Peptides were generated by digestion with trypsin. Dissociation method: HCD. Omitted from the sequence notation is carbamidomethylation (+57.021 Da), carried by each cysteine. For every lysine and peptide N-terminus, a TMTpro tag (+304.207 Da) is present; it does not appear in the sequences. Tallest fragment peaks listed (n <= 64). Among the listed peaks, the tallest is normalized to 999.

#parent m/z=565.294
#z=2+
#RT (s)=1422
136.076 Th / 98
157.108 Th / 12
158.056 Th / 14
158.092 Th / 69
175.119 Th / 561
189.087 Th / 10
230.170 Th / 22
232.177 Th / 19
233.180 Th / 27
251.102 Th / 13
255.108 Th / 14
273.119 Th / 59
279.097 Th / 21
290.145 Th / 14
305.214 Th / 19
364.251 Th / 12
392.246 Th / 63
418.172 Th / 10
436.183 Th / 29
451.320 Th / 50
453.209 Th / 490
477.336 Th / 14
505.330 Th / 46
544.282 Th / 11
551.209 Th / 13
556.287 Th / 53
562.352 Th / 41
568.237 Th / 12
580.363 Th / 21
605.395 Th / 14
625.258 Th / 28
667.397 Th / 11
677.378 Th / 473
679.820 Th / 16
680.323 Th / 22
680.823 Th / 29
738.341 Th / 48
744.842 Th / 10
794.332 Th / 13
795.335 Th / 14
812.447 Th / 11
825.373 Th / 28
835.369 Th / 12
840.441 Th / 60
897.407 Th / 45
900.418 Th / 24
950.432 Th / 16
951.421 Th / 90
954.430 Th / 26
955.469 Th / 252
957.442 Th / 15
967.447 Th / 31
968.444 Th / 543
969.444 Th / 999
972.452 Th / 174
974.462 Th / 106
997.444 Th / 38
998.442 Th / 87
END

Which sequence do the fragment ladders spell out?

Precursor m/z 565.294 at 2+ works out to 1128.573 Da neutral mass.

y series, C-terminal end first, starting from the mass of water plus a proton (19.018):
y1 175.119: +156.101 = R
y2 290.145: +115.026 = D
y3 453.209: +163.064 = Y
y4 568.237: +115.028 = D
y5 625.258: +57.021 = G
y6 738.341: +113.083 = L/I
From the last y ion to the intact peptide (MH+): 391.24 = S with the terminal +304.21

From the N-terminus, the b series, with one proton (1.007) as its origin:
b1 392.246: +391.239 = S with the terminal +304.21
b2 505.330: +113.084 = L/I
b3 562.352: +57.022 = G
b4 677.378: +115.026 = D
b5 840.441: +163.063 = Y
b6 955.469: +115.028 = D
MH+ minus water minus the last b ion: 156.10 = R

The peptide that matches is SIGDYDR, with a calculated mass of 1128.574 Da. The ladders do not distinguish L from I.

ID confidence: 99%
Interpreted peaks:
175.12,y1
290.15,y2
453.21,y3
568.24,y4
625.26,y5
738.34,y6
392.25,b1
505.33,b2
562.35,b3
677.38,b4
840.44,b5
955.47,b6
157.11,y1-H2O
158.09,y1-NH3
273.12,y2-NH3
436.18,y3-NH3
551.21,y4-NH3
364.25,a1
477.34,a2
812.45,a5
556.29,prec-H2O++
251.10,int(DY-CO)
279.10,int(DY)
136.08,Imm-Y
305.21,tag ion